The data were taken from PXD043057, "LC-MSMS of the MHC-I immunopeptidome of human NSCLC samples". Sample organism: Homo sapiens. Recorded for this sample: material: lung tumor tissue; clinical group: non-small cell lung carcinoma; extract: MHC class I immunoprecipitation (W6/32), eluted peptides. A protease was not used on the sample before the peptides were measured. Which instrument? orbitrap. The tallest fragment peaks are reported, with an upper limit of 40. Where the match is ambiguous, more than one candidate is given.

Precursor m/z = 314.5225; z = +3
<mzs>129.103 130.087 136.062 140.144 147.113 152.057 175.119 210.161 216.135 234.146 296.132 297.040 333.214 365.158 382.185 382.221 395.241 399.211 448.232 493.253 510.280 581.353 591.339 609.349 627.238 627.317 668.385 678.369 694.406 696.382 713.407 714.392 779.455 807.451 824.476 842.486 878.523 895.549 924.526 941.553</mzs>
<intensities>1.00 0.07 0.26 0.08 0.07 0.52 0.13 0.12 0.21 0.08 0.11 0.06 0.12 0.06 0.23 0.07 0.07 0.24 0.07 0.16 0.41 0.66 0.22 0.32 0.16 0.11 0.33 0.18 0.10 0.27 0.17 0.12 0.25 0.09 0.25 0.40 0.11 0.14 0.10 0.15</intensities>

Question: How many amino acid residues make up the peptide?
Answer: The peptide is 8 residues long.

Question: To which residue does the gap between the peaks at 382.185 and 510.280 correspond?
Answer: The gap comes to 128.095. The residue that fits is lysine (K), residue mass 128.095.

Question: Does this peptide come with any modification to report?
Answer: Yes, as follows: cyclisation to pyroglutamate on the N-terminus.

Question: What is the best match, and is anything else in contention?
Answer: [Gln->pyro-Glu]-QNRKVSKV
Confidence: almost certain, 99%

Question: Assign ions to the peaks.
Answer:
- y3, 333.214
- b3-NH3, 365.158
- b3, 382.185
- b4-NH3, 493.253
- b4, 510.280
- a5, 581.353
- b5-H2O, 591.339
- b5, 609.349
- a6, 668.385
- b6-H2O, 678.369
- b6, 696.382
- b7-NH3, 807.451
- b7, 824.476
- parent, 941.553

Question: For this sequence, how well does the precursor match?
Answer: Since the calculated m/z is 314.5224, the error works out to +0.3 ppm.

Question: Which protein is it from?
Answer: DNA-binding protein inhibitor ID-1 (ID1, P41134), residues 85 to 92.